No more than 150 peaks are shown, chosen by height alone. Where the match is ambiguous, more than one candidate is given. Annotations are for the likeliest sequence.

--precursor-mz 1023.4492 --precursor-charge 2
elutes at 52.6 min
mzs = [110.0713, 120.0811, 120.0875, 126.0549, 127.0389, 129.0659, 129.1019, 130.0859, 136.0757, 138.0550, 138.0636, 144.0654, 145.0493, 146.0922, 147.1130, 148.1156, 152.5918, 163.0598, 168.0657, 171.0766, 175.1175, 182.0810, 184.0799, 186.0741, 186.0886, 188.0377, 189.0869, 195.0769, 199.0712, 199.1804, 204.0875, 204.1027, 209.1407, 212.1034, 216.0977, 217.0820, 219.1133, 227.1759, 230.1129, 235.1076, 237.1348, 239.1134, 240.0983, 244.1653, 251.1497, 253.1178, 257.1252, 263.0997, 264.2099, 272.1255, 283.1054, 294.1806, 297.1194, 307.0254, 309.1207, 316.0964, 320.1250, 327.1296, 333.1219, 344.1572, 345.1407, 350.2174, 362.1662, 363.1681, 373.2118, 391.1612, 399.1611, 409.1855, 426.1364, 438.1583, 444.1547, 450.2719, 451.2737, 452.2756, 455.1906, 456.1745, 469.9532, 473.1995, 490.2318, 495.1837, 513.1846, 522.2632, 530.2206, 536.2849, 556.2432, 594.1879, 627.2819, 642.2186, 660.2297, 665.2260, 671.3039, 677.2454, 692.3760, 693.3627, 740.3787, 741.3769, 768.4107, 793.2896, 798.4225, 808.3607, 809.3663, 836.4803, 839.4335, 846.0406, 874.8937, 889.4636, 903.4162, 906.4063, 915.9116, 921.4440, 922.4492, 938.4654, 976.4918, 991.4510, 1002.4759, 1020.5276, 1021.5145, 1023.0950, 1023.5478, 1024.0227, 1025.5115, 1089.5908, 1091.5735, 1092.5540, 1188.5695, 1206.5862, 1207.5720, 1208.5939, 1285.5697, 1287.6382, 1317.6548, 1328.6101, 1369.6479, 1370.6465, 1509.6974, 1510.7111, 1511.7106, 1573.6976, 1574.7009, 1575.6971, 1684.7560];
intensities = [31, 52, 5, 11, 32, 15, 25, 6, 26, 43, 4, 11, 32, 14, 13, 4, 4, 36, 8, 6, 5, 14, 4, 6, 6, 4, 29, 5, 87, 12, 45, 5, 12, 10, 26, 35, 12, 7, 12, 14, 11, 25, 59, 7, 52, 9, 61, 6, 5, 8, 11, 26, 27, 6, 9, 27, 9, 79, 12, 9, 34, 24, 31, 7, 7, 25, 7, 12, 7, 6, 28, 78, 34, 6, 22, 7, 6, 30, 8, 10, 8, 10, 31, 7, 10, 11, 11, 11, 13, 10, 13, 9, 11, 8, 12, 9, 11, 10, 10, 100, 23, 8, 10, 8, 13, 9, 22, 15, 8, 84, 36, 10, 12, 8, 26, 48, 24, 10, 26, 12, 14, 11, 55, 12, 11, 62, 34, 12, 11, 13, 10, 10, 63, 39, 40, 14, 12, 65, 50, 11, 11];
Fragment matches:
182.08	y1+ +Y
253.12	y2+ +A
671.30	y6+
808.36	y7+ +H
921.44	y8+ +L
1020.53	y9+ +V
1206.59	y11+ +DA
1369.65	y12+ +Y
1573.70	y14+ +GM(ox)
217.08	b2+ +DT
345.14	b3+ +Q
473.20	b4+ +Q
530.22	b5+ +G
677.25	b6+ +M(ox)
235.11	y2-H2O+
1188.57	y11-H2O+
1509.70	y14-CH4SO+
1684.76	y15-NH3+
906.41	y16-H2O++
199.07	b2-H2O+
327.13	b3-H2O+
455.19	b4-H2O+
456.17	b4-NH3+
660.23	b6-NH3+
189.09	a2+
991.45	parent-CH4SO++
186.09	QG internal
209.14	HV-CO internal
212.10	TQ-H2O internal
219.11	FA internal
230.11	TQ internal
237.13	HV internal
251.15	LH internal
257.13	QQ internal
272.13	VGD internal
320.13	GDF internal
333.12	QGM(ox) internal
350.22	VLH internal
391.16	GDFA internal
409.19	HVGD internal
426.14	M(ox)YD internal
110.07	immonium H
120.08	immonium F
136.08	immonium Y
809.37	y7+ M+1
922.45	y8+ M+1
1370.65	y12+ M+1
1510.71	y14-CH4SO+ M+1
1511.71	y14-CH4SO+ M+2
1574.70	y14+ M+1
1575.70	y14+ M+2
Proposed peptide: DTQQGM(ox)YDAVLHVGDFAY, very strong
Elemental formula: C90H128N22O31S | Explained intensity: 52% | Bond coverage: 12 of 17 | Source protein: Acid phosphatase type 7 (ACP7, Q6ZNF0) | Location: 156-173 | Taxon: Homo sapiens | Order not fixed by the main ion series: D1-T2, D8-A9, V13-F16

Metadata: Sample from Homo sapiens. Fragmentation used: HCD.